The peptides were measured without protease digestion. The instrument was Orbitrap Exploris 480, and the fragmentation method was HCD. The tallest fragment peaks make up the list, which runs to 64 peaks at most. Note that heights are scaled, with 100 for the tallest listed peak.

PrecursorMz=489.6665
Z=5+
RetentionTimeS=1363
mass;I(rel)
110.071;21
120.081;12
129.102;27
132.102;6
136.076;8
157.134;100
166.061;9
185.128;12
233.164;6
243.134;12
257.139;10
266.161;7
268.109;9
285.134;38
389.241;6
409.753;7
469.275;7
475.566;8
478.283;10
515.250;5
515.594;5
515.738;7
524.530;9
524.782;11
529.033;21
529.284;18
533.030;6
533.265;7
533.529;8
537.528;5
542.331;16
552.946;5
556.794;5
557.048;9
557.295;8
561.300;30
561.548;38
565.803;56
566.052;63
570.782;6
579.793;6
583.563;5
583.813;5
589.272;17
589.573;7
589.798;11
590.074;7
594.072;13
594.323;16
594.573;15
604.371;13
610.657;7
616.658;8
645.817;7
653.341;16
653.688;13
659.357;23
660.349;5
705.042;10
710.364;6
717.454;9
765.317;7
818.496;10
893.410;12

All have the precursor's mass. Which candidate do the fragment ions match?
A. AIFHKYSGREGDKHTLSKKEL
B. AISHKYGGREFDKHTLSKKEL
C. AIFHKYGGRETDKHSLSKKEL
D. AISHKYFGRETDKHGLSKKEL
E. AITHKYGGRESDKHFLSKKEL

(A)

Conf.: secure
Annotation:
m/z 132.102: y1
m/z 389.241: y3
m/z 604.371: y5
m/z 717.454: y6
m/z 818.496: y7
m/z 409.753: y7++
m/z 478.283: y8++
m/z 542.331: y9++
m/z 616.658: y16+++
m/z 659.357: y17+++
m/z 705.042: y18+++
m/z 185.128: b2
m/z 243.134: y2-H2O
m/z 469.275: y8-H2O++
m/z 157.134: a2
m/z 110.071: imm. H
m/z 120.081: imm. F
m/z 136.076: imm. Y